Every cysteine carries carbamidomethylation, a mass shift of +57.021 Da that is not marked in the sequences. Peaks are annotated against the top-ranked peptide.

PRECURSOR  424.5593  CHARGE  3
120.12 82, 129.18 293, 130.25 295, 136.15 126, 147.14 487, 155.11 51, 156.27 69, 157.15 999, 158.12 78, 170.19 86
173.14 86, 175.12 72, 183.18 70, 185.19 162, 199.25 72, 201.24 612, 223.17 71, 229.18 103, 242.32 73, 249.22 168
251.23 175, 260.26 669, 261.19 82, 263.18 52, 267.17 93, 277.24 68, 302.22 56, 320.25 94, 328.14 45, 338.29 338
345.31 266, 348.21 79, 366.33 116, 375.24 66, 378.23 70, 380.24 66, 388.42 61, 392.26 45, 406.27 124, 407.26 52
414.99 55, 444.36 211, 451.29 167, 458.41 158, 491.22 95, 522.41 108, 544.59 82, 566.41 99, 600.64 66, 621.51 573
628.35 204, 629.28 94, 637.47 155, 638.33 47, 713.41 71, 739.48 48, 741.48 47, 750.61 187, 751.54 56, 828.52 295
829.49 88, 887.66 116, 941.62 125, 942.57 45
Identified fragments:
a2: 157.15
y2: 260.26
y1: 147.14
y1-NH3: 130.25
y7(2+): 444.36
y6 or b7: 750.61
b2: 185.19
y5: 637.47
y7: 887.66
y4 or b5: 522.41
y9(2+): 544.59
F immonium: 120.12
y2-H2O: 242.32
y3: 375.24
y5 isotope: 638.33
Candidate: ALAEHLDFDLK
Est. probability: 99%
Elemental formula: C58H90N14O18
Explained intensity: 38%
Protein's organism: Deinococcus radiodurans
Residues the ladder does not order: A1-L2, A3-E4, H5-L6, D7-F8

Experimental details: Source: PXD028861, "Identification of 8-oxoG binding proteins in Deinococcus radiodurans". The sample under study is from Deinococcus radiodurans R1 = ATCC 13939 = DSM 20539. Conditions of this sample: strain: R1 (ATCC 13939); material: whole-cell lysate; genotype: wild type; treatment: 8-oxoG-modified RNA bait; medium: TGY; time: harvested at OD600 0.8; extract: RNA affinity pull-down eluate. The proteins had been digested by trypsin. Acquired with HCD fragmentation. Expect fragment mass errors of up to 0.5 m/z.